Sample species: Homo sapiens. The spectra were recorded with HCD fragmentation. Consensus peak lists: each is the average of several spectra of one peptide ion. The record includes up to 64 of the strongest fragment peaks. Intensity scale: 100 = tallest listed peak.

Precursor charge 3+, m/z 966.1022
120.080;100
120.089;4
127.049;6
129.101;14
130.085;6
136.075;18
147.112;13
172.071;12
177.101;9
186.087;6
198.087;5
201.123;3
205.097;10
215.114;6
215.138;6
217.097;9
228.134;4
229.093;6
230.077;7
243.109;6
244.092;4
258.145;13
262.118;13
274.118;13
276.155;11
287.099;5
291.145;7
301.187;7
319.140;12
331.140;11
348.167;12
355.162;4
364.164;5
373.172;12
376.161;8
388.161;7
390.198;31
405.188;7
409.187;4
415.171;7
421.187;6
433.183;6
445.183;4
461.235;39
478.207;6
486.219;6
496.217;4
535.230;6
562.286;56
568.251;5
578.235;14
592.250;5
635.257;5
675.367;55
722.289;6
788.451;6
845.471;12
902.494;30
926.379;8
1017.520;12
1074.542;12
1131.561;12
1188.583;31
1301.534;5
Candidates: {"GGFGGGYGSGFGGFGGFGGGAGGGDGGILTANEK": "99%"}
Monoisotopic mass: 2895.2848 Da
Cleavages seen: 17 of 33
Protein match: Keratin, type I cytoskeletal 9 (KRT9, P35527)
Organism: Homo sapiens
Order taken from the database: G1-F3, Y7-A21
Identified fragments:
| m/z | ion |
|---|---|
| 120.080 | immonium F |
| 129.101 | y1-H2O |
| 130.085 | y1-NH3 |
| 136.075 | immonium Y |
| 147.112 | y1 |
| 172.071 | internal GGG |
| 177.101 | internal GF-CO |
| 186.087 | internal AN |
| 205.097 | internal GF |
| 215.138 | internal LT |
| 228.134 | internal GGI |
| 230.077 | internal GGD |
| 243.109 | internal GGGA |
| 244.092 | internal NE |
| 258.145 | y2-H2O |
| 262.118 | b3 |
| 276.155 | y2 |
| 287.099 | internal GGGD |
| 291.145 | a4 |
| 319.140 | b4 |
| 348.167 | a5 |
| 373.172 | y3-NH3 |
| 376.161 | b5 |
| 390.198 | y3 |
| 405.188 | a6 |
| 409.187 | internal FGGF |
| 415.171 | b6-H2O |
| 433.183 | b6 |
| 461.235 | y4 |
| 562.286 | y5 |
| 578.235 | b7-H2O |
| 635.257 | b8-H2O |
| 675.367 | y6 |
| 722.289 | b9-H2O |
| 788.451 | y7 |
| 845.471 | y8 |
| 902.494 | y9 |
| 926.379 | b11-H2O |
| 1017.520 | y10 |
| 1074.542 | y11 |
| 1131.561 | y12 |
| 1188.583 | y13 |
| 1301.534 | b16-H2O |